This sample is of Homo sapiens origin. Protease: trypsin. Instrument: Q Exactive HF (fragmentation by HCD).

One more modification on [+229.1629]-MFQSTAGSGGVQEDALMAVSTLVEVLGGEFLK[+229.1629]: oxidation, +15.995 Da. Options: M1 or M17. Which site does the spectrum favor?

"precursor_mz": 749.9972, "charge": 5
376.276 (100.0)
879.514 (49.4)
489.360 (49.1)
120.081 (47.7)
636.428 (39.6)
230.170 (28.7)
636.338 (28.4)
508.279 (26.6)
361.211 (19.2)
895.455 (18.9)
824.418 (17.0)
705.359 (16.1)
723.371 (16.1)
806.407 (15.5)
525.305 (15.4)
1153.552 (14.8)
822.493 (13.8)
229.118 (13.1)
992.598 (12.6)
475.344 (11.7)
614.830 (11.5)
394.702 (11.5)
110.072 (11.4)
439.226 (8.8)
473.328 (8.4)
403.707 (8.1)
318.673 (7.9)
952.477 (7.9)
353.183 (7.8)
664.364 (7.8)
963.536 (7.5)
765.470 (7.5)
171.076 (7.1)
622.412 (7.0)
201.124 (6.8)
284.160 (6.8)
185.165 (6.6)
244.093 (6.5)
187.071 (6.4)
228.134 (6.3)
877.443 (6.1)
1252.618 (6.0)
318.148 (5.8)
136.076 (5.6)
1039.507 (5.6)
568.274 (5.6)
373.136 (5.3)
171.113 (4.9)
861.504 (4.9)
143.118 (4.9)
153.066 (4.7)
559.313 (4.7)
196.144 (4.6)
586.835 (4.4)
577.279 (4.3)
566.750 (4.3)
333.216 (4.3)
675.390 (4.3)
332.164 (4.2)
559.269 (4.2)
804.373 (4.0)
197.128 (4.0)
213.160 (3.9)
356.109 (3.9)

There is a fit between b1 at 361.211, b2 at 508.279 and b3 at 636.338 and M17, and none between b1 at 361.211, b2 at 508.279 and b3 at 636.338 and M1. The site is M17: [+229.1629]-MFQSTAGSGGVQEDALM[+15.9949]AVSTLVEVLGGEFLK[+229.1629].

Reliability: 99%
Peak labels: 120.081: F immonium | 143.118: AV-CO internal | 171.113: AV internal | 185.165: LV-CO internal | 187.071: DA internal | 201.124: VE-CO internal | 213.160: LV internal | 228.134: VQ internal | 229.118: VE internal | 230.170: intact tag | 244.093: GGE internal | 318.148: M[+15.9949]AV internal | 332.164: ALM[+15.9949] internal | 333.216: a1 | 361.211: b1 | 373.136: QED internal | 376.276: y1 | 489.360: y2 | 508.279: b2 | 636.338: b3 | 636.428: y3 | 705.359: b4-H2O | 723.371: b4 | 765.470: y4 | 806.407: b5-H2O | 822.493: y5 | 824.418: b5 | 861.504: y6-H2O | 877.443: b6-H2O | 879.514: y6 | 895.455: b6 | 952.477: b7 | 992.598: y7 | 1039.507: b8 | 1153.552: b10 | 1252.618: b11